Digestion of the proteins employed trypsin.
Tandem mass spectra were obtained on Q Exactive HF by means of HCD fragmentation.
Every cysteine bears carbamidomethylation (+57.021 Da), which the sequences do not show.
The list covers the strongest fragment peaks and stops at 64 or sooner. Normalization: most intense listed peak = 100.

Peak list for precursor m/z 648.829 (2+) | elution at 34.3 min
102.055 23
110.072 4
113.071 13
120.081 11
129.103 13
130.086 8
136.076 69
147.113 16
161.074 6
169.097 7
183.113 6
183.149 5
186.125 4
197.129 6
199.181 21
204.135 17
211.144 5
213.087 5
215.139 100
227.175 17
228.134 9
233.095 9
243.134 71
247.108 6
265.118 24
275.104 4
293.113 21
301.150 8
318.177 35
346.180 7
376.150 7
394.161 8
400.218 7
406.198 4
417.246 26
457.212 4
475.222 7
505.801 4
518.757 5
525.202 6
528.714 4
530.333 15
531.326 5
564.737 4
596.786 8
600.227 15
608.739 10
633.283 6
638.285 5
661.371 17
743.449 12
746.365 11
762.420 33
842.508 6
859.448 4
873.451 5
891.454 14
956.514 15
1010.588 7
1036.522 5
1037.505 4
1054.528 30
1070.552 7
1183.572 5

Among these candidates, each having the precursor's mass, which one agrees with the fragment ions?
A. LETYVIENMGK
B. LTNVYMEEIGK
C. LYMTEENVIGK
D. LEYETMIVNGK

Pick D, LEYETMIVNGK. Series b and y, matched ions: 6 for A, 4 for B, 5 for C and 12 for D.

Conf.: confident, 99%
Annotation: 102.055 is immonium E | 129.103 is y1-H2O | 130.086 is y1-NH3 | 136.076 is immonium Y | 147.113 is y1 | 186.125 is y2-H2O | 204.135 is y2 | 215.139 is a2 | 233.095 is internal TM | 243.134 is b2 | 265.118 is internal EY-CO | 275.104 is internal EY-H2O | 293.113 is internal EY | 301.150 is y3-NH3 | 318.177 is y3 | 346.180 is internal TMI | 376.150 is internal YET-H2O | 394.161 is internal YET | 400.218 is y4-NH3 | 406.198 is b3 | 417.246 is y4 | 475.222 is internal ETMI | 518.757 is y9-H2O++ | 525.202 is internal YETM | 530.333 is y5 | 661.371 is y6 | 762.420 is y7 | 873.451 is y8-H2O | 891.454 is y8 | 1036.522 is y9-H2O | 1037.505 is y9-NH3 | 1054.528 is y9 | 1183.572 is y10